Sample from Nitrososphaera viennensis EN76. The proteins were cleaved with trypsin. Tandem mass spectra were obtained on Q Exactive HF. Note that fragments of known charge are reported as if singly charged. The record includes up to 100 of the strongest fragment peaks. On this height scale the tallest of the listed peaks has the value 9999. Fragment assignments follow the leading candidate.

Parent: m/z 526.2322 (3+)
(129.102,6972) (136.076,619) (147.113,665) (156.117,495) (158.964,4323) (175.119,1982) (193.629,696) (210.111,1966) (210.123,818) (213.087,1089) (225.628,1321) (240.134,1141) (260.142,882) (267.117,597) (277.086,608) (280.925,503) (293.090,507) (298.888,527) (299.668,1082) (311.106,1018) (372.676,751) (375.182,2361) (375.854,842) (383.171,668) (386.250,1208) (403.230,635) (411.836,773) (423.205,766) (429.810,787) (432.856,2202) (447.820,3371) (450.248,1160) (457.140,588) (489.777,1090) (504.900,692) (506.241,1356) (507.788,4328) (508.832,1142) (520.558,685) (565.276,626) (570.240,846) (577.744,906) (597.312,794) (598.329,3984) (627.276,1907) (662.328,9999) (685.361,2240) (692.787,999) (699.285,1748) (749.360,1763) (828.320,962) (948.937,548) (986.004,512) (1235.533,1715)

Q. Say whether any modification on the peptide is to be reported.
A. Yes, namely oxidation on M4 and oxidation on M10.

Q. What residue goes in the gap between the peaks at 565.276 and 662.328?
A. They sit 97.052 apart, and that matches proline (P) (residue mass 97.053).

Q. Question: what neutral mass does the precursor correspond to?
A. 1575.675 Da, found by subtracting 1.00728 from the m/z and multiplying the difference by 3.

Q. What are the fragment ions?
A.
175.119	y1 +R
450.248	y3 +M[+15.9949]K
225.628	y3++
565.276	y4 +D
662.328	y5 +P
749.360	y6 +S
375.182	y6++
577.744	y9++ +M[+15.9949]EE
260.142	b2 +KM
423.205	b3 +Y
570.240	b4 +M[+15.9949]
699.285	b5 +E
828.320	b6 +E
386.250	y3-CH4SO
193.629	y3-CH4SO++
598.329	y5-CH4SO
685.361	y6-CH4SO
506.241	b4-CH4SO
692.787	b11-H2O++
504.900	parent-CH4SO+++
520.558	parent-NH3+++
136.076	imm(Y)

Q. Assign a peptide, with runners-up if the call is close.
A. KMYM[+15.9949]EESPDM[+15.9949]KR (confidence 0.99)

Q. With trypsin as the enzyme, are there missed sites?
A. n = 2; after K1 and K11.